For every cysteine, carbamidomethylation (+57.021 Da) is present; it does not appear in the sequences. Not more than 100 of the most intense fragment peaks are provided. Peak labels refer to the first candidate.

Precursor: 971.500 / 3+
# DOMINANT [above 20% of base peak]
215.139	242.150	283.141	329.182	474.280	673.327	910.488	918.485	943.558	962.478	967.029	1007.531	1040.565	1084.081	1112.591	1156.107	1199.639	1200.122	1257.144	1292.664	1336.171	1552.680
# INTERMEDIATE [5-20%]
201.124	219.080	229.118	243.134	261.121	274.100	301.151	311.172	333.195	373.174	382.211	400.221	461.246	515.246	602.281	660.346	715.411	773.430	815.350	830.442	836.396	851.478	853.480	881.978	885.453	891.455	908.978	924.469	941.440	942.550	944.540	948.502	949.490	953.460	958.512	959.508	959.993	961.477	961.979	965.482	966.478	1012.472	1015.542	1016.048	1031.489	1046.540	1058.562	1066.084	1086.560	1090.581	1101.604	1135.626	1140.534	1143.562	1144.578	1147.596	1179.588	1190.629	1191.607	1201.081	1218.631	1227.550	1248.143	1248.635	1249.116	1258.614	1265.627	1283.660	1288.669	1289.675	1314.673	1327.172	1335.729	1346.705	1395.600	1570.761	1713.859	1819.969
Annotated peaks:
- 474.280: y(4)
- 660.346: y(6) +AD
- 773.430: y(7) +I
- 1007.531: y(9) +SF
- 1135.626: y(10) +K
- 1335.729: y(12) +SL
- 881.978: y(17) 2+
- 1819.969: y(18) +G
- 910.488: y(18) 2+
- 967.029: y(19) 2+ +I
- 1040.565: y(20) 2+ +F
- 1084.081: y(21) 2+ +S
- 1112.591: y(22) 2+ +G
- 1156.107: y(23) 2+ +S
- 1199.639: y(24) 2+ +S
- 1257.144: y(25) 2+ +D
- 1292.664: y(26) 2+ +A
- 1336.171: y(27) 2+ +S
- 242.150: b(3) +AAV
- 329.182: b(4) +S
- 400.221: b(5) +A
- 515.246: b(6) +D
- 602.281: b(7) +S
- 1248.635: b(27) 2+
- 958.512: y(19)-NH3 2+
- 1147.596: y(23)-NH3 2+
- 1190.629: y(24)-H2O 2+
- 1248.143: y(25)-H2O 2+
- 1283.660: y(26)-H2O 2+
- 1327.172: y(27)-H2O 2+
- 311.172: b(4)-H2O
- 382.211: b(5)-H2O
- 815.350: b(10)-H2O
- 965.482: precursor-H2O 3+
- 201.124: internal-SL
- 215.139: internal-EL-CO
- 243.134: internal-EL
- 373.174: internal-VSAD
Candidate sequences:
1. AAVSADSSGSFIGGGELASLKSFIADGNKR (99%)
Modifications: none
Chemical formula: C125H202N36O44
Monoisotopic mass: 2911.4676 Da
Share of listed intensity explained: 55%
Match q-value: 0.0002
Order not fixed by the main ion series: A1-V3, G14-A18, S19-L20, S22-F23, A25-D26, N28-R30

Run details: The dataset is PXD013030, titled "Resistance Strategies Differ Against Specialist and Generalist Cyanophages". Recorded for this sample: organism: Synechococcus; treatment: cyanophage infection. Proteolytic enzyme: trypsin. Precursors were fragmented using HCD; instrument: Q Exactive.